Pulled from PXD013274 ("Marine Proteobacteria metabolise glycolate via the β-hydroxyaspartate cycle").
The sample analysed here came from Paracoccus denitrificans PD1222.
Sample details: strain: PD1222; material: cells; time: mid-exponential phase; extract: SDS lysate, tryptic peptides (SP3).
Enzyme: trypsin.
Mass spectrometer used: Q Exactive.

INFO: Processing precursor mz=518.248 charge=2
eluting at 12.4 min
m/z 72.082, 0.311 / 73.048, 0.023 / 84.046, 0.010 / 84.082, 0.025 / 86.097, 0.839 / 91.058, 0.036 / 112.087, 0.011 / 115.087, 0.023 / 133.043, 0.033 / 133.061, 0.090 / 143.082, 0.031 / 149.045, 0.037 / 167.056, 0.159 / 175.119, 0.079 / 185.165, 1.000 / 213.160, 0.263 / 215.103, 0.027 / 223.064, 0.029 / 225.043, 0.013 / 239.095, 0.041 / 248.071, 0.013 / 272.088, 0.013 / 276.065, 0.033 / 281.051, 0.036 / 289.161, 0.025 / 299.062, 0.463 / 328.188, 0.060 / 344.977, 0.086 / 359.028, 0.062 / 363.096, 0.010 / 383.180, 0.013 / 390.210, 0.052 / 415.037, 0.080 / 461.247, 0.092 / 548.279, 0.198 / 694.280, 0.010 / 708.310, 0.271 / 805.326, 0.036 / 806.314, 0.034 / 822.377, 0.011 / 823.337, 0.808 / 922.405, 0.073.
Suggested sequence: LVDC(cam)SATNR [0.99]
Modifications: carbamidomethylation on C4
Elemental formula: C40H70N14O16S
Monoisotopic mass: 1034.4815 Da
Share of listed intensity explained: 77%
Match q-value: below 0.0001
Taxon: Paracoccus denitrificans
Residues whose order the peaks leave open: none
Fragment ions:
  72.082 imm V
  86.097 imm L/I
  112.087 imm R-NH3
  133.043 imm C(cam)
  175.119 y1
  185.165 a2
  213.160 b2
  215.103 int VD
  248.071 int C(cam)S
  276.065 int DC(cam)
  289.161 y2
  328.188 b3
  363.096 int DC(cam)S
  390.210 y3
  461.247 y4
  548.279 y5
  708.310 y6
  805.326 y7-H2O
  806.314 y7-NH3
  823.337 y7
  922.405 y8